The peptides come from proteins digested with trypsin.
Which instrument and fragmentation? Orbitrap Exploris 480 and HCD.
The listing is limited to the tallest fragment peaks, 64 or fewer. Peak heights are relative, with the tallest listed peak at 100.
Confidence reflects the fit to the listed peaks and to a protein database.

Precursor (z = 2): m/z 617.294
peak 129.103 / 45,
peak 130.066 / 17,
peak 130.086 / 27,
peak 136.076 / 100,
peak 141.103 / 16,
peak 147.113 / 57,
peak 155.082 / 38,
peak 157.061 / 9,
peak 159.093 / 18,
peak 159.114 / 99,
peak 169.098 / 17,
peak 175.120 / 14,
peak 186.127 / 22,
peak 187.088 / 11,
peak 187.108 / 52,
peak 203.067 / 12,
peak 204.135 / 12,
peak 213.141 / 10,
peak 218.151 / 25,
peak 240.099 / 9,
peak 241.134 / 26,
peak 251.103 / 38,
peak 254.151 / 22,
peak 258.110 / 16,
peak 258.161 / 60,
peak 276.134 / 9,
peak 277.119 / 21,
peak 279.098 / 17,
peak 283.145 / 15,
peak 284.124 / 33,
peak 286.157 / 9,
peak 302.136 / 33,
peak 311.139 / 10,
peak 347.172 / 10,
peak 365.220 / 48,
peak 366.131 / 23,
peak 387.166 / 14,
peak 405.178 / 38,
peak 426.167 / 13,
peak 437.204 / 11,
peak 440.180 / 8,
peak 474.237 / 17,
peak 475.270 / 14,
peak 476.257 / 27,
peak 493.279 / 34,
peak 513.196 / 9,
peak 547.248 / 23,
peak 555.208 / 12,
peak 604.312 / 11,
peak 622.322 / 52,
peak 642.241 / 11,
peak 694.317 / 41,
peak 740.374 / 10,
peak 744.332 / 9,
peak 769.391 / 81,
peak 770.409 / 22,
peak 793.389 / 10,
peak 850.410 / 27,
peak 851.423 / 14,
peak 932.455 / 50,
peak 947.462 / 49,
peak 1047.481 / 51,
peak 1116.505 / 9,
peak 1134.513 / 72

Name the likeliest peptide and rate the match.
VSDYFEQFAK (confident, 99%)

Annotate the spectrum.
Imm-Y (136.076) | a2 (159.114) | y6 (769.391) | y9 (1134.513) | y1 (147.113) | b2 (187.108) | y5 (622.322) | y8 (1047.481) | y7 (932.455) | y3 (365.220) | y1-H2O (129.103) | int. DY-CO (251.103) | int. FEQ (405.178) | y4 (493.279) | b3 (302.136) | b3-H2O (284.124) | y4-NH3 (476.257) | y1-NH3 (130.086) | y2 (218.151) | int. SDY (366.131) | int. FE (277.119) | int. DY (279.098) | b2-H2O (169.098) | int. EQ (258.110) | int. YF-CO (283.145) | y4-H2O (475.270) | int. FEQ-H2O (387.166) | int. DYF (426.167) | int. DYFE (555.208) | int. SD (203.067) | y5-H2O (604.312) | int. YF (311.139) | int. QFA (347.172) | int. EQ-H2O (240.099) | int. SDYF (513.196) | int. QF (276.134) | y9-H2O (1116.505) | int. YFE (440.180)
Probable second peptide in the scan: WVPGVFGGNDGK/2 at m/z 616.81, with y2 (204.135) | b2 (286.157) | y6 (547.248) | y7 (694.317) | y8 (793.389) | y9 (850.410) | y10 (947.462)